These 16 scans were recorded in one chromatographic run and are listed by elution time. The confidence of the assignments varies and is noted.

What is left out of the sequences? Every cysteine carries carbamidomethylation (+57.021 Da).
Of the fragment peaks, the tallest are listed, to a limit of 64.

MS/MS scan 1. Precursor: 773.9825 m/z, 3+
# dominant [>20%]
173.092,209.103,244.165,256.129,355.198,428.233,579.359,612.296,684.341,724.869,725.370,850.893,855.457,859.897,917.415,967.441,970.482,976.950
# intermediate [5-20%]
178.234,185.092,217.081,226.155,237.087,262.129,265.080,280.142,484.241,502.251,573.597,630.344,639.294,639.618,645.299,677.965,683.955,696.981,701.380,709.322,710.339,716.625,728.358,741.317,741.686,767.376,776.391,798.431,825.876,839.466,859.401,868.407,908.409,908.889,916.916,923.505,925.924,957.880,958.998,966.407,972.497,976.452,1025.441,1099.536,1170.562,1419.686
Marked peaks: {"y2+": 244.165, "y4+": 502.251, "y5+": 630.344, "y6+": 701.380, "y7+": 798.431, "y8+": 855.457, "y8++": 428.233, "y9+": 970.482, "y10+": 1099.536, "y11+": 1170.562, "b2+": 173.092, "y2-H2O+": 226.155, "y3-H2O+": 355.198, "y4-H2O+": 484.241, "y13-H3PO4++": 684.341, "y15-H3PO4++": 776.391, "y17-H3PO4++": 916.916, "b3-H2O+": 256.129, "internal PS": 185.092, "internal TD": 217.081, "y17-H3PO4++ 13C": 917.415}
Rank 1: ATTDNS[Phospho]PSS[Phospho]KAEDGPAKEEPK at M+1, likely; else ATTDNS[Phospho]PS[Phospho]SKAEDGPAKEEPK at M+1, long shot; else ATT[Phospho]DN[Deamidated]SPSS[Phospho]KAEDGPAKEEPK, long shot
Neutral mass: 2318.926 Da (M+1 peak)

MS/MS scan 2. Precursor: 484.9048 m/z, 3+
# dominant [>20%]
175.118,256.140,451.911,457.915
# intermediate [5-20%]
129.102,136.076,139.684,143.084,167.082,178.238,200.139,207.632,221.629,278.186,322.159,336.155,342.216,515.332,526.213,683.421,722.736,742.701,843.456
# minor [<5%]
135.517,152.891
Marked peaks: {"y1+": 175.118, "y4+": 515.332, "y6+": 683.421, "y6++": 342.216, "y7+": 843.456, "b3++": 221.629, "b8++": 526.213, "b4-H3PO4++": 256.140, "b5-H3PO4++": 336.155, "p-H3PO4+++": 451.911}
Rank 1: RRES[Phospho]CPANILR at M+1, near certain
Calculated mass: 1450.6864 Da
Cleavages seen: 6 of 10
Neutral mass: 1451.693 Da (M+1 peak)
Order not fixed by the main ion series: R1-E3, P6-A7

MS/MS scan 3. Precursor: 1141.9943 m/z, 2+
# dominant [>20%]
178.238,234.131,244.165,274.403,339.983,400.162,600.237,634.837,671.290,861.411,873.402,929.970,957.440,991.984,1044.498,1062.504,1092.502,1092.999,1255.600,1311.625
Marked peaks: {"y2+": 244.165, "b5+": 600.237, "b6+": 671.290, "y9-H3PO4+": 957.440, "y10-H3PO4+": 1044.498, "y13-H3PO4+": 1311.625, "y17-H3PO4++": 861.411, "p-H3PO4++": 1092.502, "p-H3PO4++ 13C": 1092.999}
Rank 1: SDPYHATTGPLSPSKDCGS[Phospho]PK at M+1, likely; else SDPYHATTGPLSPS[Phospho]KDCGSPK at M+1, long shot
Neutral mass: 2281.974 Da (M+1 peak)

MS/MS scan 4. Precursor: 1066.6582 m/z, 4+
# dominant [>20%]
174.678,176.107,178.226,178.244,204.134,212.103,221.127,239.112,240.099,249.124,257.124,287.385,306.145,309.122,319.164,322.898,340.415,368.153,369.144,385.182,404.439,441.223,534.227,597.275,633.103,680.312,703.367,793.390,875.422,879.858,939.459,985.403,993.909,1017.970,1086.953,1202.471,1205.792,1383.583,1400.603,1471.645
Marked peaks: nothing assigned
Rank 1: no peptide assigned
Neutral mass: 4262.604 Da

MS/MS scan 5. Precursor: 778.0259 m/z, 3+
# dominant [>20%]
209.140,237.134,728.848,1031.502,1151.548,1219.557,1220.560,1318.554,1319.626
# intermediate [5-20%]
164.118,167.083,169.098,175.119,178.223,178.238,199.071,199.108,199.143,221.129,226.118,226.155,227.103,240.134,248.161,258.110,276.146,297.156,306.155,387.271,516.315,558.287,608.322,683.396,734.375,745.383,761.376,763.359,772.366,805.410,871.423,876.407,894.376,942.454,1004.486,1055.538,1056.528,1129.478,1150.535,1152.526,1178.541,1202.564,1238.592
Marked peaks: {"y1+": 175.119, "y5+": 608.322, "y10+": 1129.478, "b7+": 772.366, "b8+": 871.423, "b9+": 942.454, "b10+": 1055.538, "b11+": 1202.564, "y7-H3PO4+": 734.375, "y8-H3PO4+": 805.410, "y10-H3PO4+": 1031.502, "y11-H3PO4+": 1178.541, "a2+": 221.129}
Rank 1: TFTGEHVVALM[Oxidation]PEAGS[Phospho]PQHAR at M+1, very likely
Calculated mass: 2330.0515 Da
Cleavages seen: 7 of 20
Neutral mass: 2331.056 Da (M+1 peak)
Order not fixed by the main ion series: T1-V7, P12-S16, P17-A20

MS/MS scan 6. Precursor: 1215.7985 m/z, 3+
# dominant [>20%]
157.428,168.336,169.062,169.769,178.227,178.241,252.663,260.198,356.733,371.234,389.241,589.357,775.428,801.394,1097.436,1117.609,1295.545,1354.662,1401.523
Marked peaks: nothing assigned
Rank 1: no confident match
Neutral mass: 3644.374 Da

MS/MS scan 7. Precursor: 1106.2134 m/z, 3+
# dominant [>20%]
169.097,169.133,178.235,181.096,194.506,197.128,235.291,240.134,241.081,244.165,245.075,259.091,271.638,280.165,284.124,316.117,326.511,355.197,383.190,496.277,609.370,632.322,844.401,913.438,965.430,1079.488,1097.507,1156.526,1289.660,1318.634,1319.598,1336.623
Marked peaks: {"y2+": 244.165, "y6+": 632.322, "y8+": 844.401, "b3+": 284.124, "b4+": 383.190, "b5+": 496.277, "b6+": 609.370, "y3-H2O+": 355.197, "y9-H3PO4+": 913.438, "y11-H3PO4+": 1097.507, "y14-H3PO4+": 1336.623, "internal PA": 169.097, "internal PV-CO": 169.133, "internal PV": 197.128, "internal PAA": 240.134}
Rank 1: ADPVLLNNHSNLKPAPTVPAAPSS[Phospho]PDATSEPK at M+1, likely; else ADPVLLNNHSNLKPAPTVPAAPS[Phospho]SPDATSEPK at M+1, long shot
Neutral mass: 3315.618 Da (M+1 peak)

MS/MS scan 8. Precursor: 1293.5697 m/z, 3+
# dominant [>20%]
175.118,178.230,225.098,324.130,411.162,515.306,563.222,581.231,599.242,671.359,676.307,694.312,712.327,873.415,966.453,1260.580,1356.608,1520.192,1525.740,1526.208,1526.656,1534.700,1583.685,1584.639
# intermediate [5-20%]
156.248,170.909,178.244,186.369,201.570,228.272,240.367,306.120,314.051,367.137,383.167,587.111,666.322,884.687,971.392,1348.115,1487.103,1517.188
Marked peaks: {"y1+": 175.118, "y4+": 515.306, "y8+": 971.392, "y30++": 1583.685, "b3+": 324.130, "b4+": 411.162, "b6+": 599.242, "b7+": 712.327, "y6-H3PO4+": 671.359, "y8-H3PO4+": 873.415, "y18-H3PO4++": 966.453, "y26-H3PO4++": 1356.608, "y29-NH3++": 1526.656, "y30-H3PO4++": 1534.700, "b3-H2O+": 306.120, "b6-H2O+": 581.231, "b7-H2O+": 694.312, "a4+": 383.167, "p-H3PO4+++": 1260.580, "internal HS": 225.098}
Rank 1: GEHSSTLPASTPSYTSGTSPTSLSSLEEDSDSS[Phospho]PSRR at M+1, likely; else GEHSSTLPASTPSYTSGTSPTSLSSLEEDSDS[Phospho]SPSRR at M+1, long shot
Neutral mass: 3877.687 Da (M+1 peak)

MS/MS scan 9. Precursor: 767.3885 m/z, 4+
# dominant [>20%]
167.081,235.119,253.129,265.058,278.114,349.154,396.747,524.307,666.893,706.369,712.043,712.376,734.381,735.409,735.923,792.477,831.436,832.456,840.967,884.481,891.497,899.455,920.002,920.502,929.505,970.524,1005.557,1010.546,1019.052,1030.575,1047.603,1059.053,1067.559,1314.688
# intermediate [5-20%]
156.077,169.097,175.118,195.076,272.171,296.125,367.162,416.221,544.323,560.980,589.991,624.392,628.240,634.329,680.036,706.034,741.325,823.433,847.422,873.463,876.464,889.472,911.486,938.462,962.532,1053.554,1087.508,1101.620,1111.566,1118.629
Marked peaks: {"y1+": 156.077, "y2+": 253.129, "y7+": 734.381, "y8+": 831.436, "y8++": 416.221, "b10+": 920.502, "b14+": 1314.688, "b15++": 706.369, "b17++": 823.433, "b19++": 929.505, "y2-H2O+": 235.119, "y21-H3PO4++": 1053.554}
Rank 1: GDGLVAPRPGSVAHPPHVIPNS[Phospho]PPSTPVPH, very likely
Calculated mass: 3065.5237 Da
Cleavages seen: 9 of 29
Neutral mass: 3065.525 Da
Order not fixed by the main ion series: G1-G10, S11-H14, P16-H17, V18-I19, P20-S22, P24-V28

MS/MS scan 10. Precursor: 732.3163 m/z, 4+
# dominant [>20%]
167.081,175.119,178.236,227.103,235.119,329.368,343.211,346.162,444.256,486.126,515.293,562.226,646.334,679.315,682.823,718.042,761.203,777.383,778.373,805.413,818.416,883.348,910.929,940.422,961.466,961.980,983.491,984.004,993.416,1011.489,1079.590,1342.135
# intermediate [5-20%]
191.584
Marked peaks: {"y1+": 175.119, "y3+": 343.211, "y4+": 444.256, "y5+": 515.293, "y6+": 646.334, "y7+": 777.383, "y8+": 940.422, "y9+": 1011.489, "b3+": 346.162, "b19++": 993.416, "b17-H2O++": 883.348}
Rank 1: AHHPLSGS[Phospho]PEENSSTATMAYMMATPAR at M+1, toss-up; else AHHPLS[Phospho]GSPEENSSTATMAYMMATPAR at M+1, long shot; else AHHPLSGSPEENS[Phospho]STATMAYMMATPAR at M+1, long shot; else AHHPLSGSPEENSS[Phospho]TATMAYMMATPAR at M+1, long shot
Neutral mass: 2925.236 Da (M+1 peak)

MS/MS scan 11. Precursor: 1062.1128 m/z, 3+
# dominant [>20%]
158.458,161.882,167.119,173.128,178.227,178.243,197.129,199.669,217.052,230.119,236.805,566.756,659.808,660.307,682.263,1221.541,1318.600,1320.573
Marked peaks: {"y11+": 1221.541, "y12+": 1318.600, "y12++": 659.808, "a2+": 173.128, "y12++ 13C": 660.307}
Rank 1: SLTEMSSDFGHSS[Phospho]PPPQPPSMNSLSSENR at M+1, long shot; else S[Phospho]LTEMSSDFGHSSPPPQPPSMNSLSSENR at M+1, long shot; else S[Phospho]LTEMSSDFGHSSPPPQ[Deamidated]PPSMNSLSSENR, long shot; else SLTEMS[Phospho]SDFGHSSPPPQPPSMNSLSSENR at M+1, long shot
Neutral mass: 3183.317 Da (M+1 peak)

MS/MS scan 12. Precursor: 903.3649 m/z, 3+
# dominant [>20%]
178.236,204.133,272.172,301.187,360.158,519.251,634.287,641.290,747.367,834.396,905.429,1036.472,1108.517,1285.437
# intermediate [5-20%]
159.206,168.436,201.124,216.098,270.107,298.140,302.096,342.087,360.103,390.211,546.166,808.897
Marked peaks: {"y3+": 390.211, "y4+": 519.251, "y5+": 634.287, "y6+": 747.367, "y7+": 834.396, "y8+": 905.429, "y9+": 1036.472, "b2+": 216.098, "b6-H3PO4+": 641.290, "internal SL": 201.124, "internal DAD": 302.096, "internal DED": 360.103}
Rank 1: TNS[Phospho]EQVDEDADVDTAMASLDEQSR at M+2, toss-up; else TNSEQVDEDADVDT[Phospho]AMASLDEQSR at M+2, long shot; else T[Phospho]NSEQVDEDADVDTAMASLDEQSR at M+2, long shot
Neutral mass: 2707.073 Da (M+2 peak)

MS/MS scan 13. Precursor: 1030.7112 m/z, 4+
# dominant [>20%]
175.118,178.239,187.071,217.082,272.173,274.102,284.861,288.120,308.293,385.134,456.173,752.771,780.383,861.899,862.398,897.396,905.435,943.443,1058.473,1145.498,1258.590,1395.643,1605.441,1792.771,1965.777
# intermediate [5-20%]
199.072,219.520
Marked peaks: {"y1+": 175.118, "y8+": 780.383, "y9+": 943.443, "y10+": 1058.473, "y11+": 1145.498, "y12+": 1258.590, "y13+": 1395.643, "y16++": 861.899, "b2+": 187.071, "b3+": 274.102, "b4-H2O+": 385.134, "b5-H2O+": 456.173, "b10-H2O+": 897.396, "internal SE-H2O": 199.072, "internal SE": 217.082, "internal SEA": 288.120, "y16++ 13C": 862.398}
Rank 1: ADSEASSGPLLDDKASSKNDLQS[Phospho]PTEHISDYGFGGVMGR at M+1, long shot; else ADSEASS[Phospho]GPLLDDKASSKNDLQSPTEHISDYGFGGVMGR at M+1, long shot; else ADSEAS[Phospho]SGPLLDDKASSKNDLQSPTEHISDYGFGGVMGR at M+1, long shot; else ADSEASSGPLLDDKASS[Phospho]KNDLQSPTEHISDYGFGGVMGR at M+1, long shot
Neutral mass: 4118.816 Da (M+1 peak)

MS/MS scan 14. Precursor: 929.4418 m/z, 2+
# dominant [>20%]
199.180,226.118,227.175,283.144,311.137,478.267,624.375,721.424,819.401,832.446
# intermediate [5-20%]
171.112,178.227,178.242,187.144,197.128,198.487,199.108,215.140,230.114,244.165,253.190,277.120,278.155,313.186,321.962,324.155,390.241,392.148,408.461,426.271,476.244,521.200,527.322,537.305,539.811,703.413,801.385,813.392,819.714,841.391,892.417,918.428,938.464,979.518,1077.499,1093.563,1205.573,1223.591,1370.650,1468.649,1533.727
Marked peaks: {"y2+": 244.165, "y7+": 819.401, "b2+": 227.175, "b3+": 390.241, "b4+": 537.305, "y3-H3PO4+": 313.186, "y4-H3PO4+": 426.271, "y5-H3PO4+": 527.322, "y6-H3PO4+": 624.375, "y7-H3PO4+": 721.424, "y7-H2O+": 801.385, "a2+": 199.180, "internal PT-CO": 171.112, "internal TL-CO": 187.144, "internal TL-H2O": 197.128, "internal PT": 199.108, "internal TL": 215.140, "internal QP": 226.118, "internal FE": 277.120, "internal YF-CO": 283.144, "internal YF": 311.137, "internal FED": 392.148}
Rank 1: LIYFEDEQPPTLS[Phospho]PK at M+1, very likely
Calculated mass: 1855.8645 Da
Cleavages seen: 5 of 14
Neutral mass: 1856.869 Da (M+1 peak)
Order not fixed by the main ion series: E5-Q8, P9-S13, P14-K15

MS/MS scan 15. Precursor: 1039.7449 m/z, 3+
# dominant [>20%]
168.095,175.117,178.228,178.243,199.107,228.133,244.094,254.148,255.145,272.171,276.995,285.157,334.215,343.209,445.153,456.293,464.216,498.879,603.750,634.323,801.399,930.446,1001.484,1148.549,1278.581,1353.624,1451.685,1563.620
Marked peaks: {"y1+": 175.117, "y2+": 272.171, "y3+": 343.209, "y4+": 456.293, "y7+": 801.399, "y8+": 930.446, "y9+": 1001.484, "y10+": 1148.549, "y13+": 1451.685, "y2-NH3+": 255.145, "internal NE": 244.094}
Rank 1: TDSTHS[Phospho]SNESEYTFSSEFAETEDIAPR, long shot; else TDS[Phospho]THSSNESEYTFSSEFAETEDIAPR, long shot; else TDSTHSS[Phospho]NESEYTFSSEFAETEDIAPR, long shot; else TDSTHSSNES[Phospho]EYTFSSEFAETEDIAPR, long shot
Neutral mass: 3116.213 Da

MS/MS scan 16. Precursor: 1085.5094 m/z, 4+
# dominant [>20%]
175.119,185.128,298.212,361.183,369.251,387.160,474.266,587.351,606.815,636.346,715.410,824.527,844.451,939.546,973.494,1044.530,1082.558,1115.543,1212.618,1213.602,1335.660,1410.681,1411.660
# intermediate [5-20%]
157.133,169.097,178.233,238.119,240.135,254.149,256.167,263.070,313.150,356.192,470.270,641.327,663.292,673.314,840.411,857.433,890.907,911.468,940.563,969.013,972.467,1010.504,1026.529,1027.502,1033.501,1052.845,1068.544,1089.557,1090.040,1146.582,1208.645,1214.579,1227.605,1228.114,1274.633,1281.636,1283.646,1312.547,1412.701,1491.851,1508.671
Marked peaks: {"y1+": 175.119, "y3+": 361.183, "y4+": 474.266, "y5+": 587.351, "y6+": 715.410, "y7+": 844.451, "y8+": 973.494, "y9+": 1044.530, "y11+": 1212.618, "y11++": 606.815, "y13+": 1508.671, "b2+": 185.128, "b3+": 298.212, "b4+": 369.251, "b8+": 824.527, "b9+": 939.546, "b12+": 1208.645, "b15+": 1491.851, "y9-H2O+": 1026.529, "y9-NH3+": 1027.502, "y12-H3PO4+": 1281.636, "y12-H3PO4++": 641.327, "y13-H3PO4+": 1410.681, "b23-NH3++": 1213.602, "a2+": 157.133, "internal PA": 169.097, "internal PAA": 240.135, "internal ALA": 256.167}
Rank 1: IALALN[Deamidated]KVDGPDVALKDS[Phospho]DQVAQSDGEES[Phospho]PAAEEQLLGER, very likely
Calculated mass: 4337.9829 Da
Cleavages seen: 17 of 39
Neutral mass: 4338.008 Da
Order not fixed by the main ion series: I1-A2, L5-V8, G10-D12, V13-L15, K16-E27, E28-S29, P30-A31, G38-E39

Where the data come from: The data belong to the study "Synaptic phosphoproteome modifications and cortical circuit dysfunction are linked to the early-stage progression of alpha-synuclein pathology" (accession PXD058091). The sample under study is from Mus musculus. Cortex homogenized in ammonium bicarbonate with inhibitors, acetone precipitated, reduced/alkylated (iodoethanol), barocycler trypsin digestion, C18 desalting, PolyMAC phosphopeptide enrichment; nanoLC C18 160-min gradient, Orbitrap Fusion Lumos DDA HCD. Experimental condition: strain: C57; material: sensorimotor cortex homogenate; treatment: alpha-synuclein preformed fibrils; time: 3 months post-injection; extract: phosphopeptide enrichment (PolyMAC). Enzyme: trypsin. Tandem mass spectra were obtained on Orbitrap Fusion Lumos by means of HCD fragmentation.